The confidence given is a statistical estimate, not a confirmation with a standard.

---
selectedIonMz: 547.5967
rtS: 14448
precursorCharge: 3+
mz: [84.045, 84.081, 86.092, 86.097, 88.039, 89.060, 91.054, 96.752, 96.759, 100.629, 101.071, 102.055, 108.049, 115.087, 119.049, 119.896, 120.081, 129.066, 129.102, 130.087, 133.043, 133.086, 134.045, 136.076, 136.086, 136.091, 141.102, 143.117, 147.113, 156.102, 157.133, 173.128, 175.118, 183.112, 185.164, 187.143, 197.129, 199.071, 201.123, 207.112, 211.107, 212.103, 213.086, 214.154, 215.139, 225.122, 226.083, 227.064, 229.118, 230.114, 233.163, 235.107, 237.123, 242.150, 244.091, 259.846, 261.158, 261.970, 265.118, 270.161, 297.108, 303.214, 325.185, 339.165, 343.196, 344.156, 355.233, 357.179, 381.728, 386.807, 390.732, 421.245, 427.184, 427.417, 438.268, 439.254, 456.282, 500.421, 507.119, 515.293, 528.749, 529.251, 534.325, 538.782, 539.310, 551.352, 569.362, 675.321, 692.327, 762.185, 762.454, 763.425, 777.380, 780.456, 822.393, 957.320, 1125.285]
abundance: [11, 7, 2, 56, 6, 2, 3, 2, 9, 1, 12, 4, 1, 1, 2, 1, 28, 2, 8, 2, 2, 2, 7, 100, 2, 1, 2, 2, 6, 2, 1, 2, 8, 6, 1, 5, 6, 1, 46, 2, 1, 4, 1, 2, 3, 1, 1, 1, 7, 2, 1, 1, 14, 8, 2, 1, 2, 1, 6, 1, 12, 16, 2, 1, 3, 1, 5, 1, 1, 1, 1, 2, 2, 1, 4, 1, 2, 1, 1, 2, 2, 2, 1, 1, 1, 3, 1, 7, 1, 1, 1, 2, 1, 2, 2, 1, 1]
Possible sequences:
- DLQDLSFFC(+57.02)PDKR	very strong
Modifications: carbamidomethylation on C9 | Molecular formula: C72H109N19O23S | Theoretical neutral mass: 1639.7664 Da | Mass error: +1.1 ppm | Matched intensity: 42% | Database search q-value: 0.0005 | Protein: PAT complex subunit CCDC47 (TRIADDRAFT_55006, B3RQI9) | Protein positions: 238-250
Ion assignments:
* 84.045 = imm Q-NH3
* 84.081 = imm K-NH3
* 86.097 = imm L/I
* 88.039 = a1
* 101.071 = imm Q
* 120.081 = imm F
* 133.043 = imm C(cam)
* 175.118 = y1
* 201.123 = a2
* 211.107 = b2-H2O
* 229.118 = b2
* 303.214 = y2
* 339.165 = b3-H2O
* 357.179 = b3
* 515.293 = y4
* 528.749 = y8++
* 529.251 = y8++ isotope
* 675.321 = y5
* 822.393 = y6

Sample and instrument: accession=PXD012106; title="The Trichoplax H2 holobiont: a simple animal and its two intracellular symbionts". The sample was taken from Trichoplax sp. H2. The sample: material: whole animals. The protein sample was treated with trypsin for digestion. Acquisition details: instrument Q Exactive, fragmentation HCD.